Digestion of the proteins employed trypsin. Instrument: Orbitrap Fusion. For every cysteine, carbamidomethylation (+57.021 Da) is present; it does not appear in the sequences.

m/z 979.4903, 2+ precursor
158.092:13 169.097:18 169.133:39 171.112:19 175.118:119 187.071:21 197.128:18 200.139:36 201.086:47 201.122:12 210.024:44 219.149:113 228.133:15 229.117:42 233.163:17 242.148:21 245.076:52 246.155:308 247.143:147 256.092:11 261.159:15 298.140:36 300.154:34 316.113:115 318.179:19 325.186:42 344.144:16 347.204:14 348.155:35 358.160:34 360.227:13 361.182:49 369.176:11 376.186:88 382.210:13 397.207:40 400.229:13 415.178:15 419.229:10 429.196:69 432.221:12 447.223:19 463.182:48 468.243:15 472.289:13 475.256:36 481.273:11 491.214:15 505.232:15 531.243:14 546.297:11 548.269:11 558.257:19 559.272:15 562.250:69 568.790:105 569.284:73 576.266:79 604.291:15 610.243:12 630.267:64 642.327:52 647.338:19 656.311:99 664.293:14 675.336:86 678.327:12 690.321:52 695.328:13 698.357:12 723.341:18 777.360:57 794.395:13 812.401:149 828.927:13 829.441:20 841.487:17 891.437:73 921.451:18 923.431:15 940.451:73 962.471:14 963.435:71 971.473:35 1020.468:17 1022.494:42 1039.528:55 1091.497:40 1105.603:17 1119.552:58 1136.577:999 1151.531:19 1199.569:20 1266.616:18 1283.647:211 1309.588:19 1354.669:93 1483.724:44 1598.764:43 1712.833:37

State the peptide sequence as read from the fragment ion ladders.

Precursor m/z = 979.4903, charge = 2+, neutral mass = 1956.966 Da.

The y ladder begins at 19.018 (water plus a proton) and is read from the C-terminus:
y1 175.118: +156.100 = R
y2 246.155: +71.037 = A
y3 361.182: +115.027 = D
y4 432.221: +71.039 = A
y5 569.284: +137.063 = H
y6 656.311: +87.027 = S
y? 812.401: +156.090 = possibly R, or G + V (order not shown)
y? 940.451: +128.050 = Q
y? 1039.528: +99.077 = V
y? 1136.577: +97.049 = P
y? 1283.647: +147.070 = F
y? 1354.669: +71.022 = A
y? 1483.724: +129.055 = E
y? 1598.764: +115.040 = D
Delta mass, final y ion to intact peptide (MH+): 359.21 = a gap, left open

b ions: N-terminus first, starting mass one proton (1.007):
b2 247.143: +246.136 = possibly F + V (order not shown)
b3 360.227: +113.084 = L/I
b4 475.256: +115.029 = D
b5 604.291: +129.035 = E
b6 675.336: +71.045 = A
b? 1712.833: +1037.497 = a gap, left open
MH+ - H2O - last b ion: 227.13 = possibly A + R, or L/I + N, or Q + V (order not shown)

Result: [gap 246.136]LDEAFPVQ[gap 156.090]SHADAR, incomplete where a mass is shown. L = Leu or Ile.

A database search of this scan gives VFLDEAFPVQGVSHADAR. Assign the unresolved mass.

VF weighs 246.137, for the gap of 246.136.
GV weighs 156.090, for the gap of 156.090.
Calculated mass 1956.969 Da; observed 1956.966 Da.

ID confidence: 0.99
Assignments:
  158.09 y1-NH3
  169.13 internal PV-CO
  175.12 y1
  187.07 internal AD
  197.13 internal PV
  200.14 internal VQ-CO
  201.09 internal EA
  201.12 internal LD-CO
  219.15 a2
  228.13 internal VQ
  229.12 internal LD
  233.16 internal FL-CO
  245.08 internal DE
  246.16 y2
  247.14 b2
  261.16 internal FL
  316.11 internal DEA
  325.19 internal PVQ
  348.16 internal EAF
  358.16 internal LDE
  360.23 b3
  361.18 y3
  376.19 internal FLD
  382.21 internal PVQG
  429.20 internal LDEA
  432.22 y4
  463.18 internal DEAF
  475.26 b4
  481.27 internal PVQGV
  568.79 y11 2+
  569.28 y5
  604.29 b5
  642.33 y12 2+
  647.34 a6
  656.31 y6
  675.34 b6
  794.40 y8-H2O
  812.40 y8
  921.45 y17-NH3 2+
  923.43 y9-NH3
  940.45 y9
  1022.49 y10-NH3
  1039.53 y10
  1119.55 y11-NH3
  1136.58 y11
  1266.62 y12-NH3
  1283.65 y12
  1354.67 y13
  1483.72 y14
  1598.76 y15
  1712.83 b16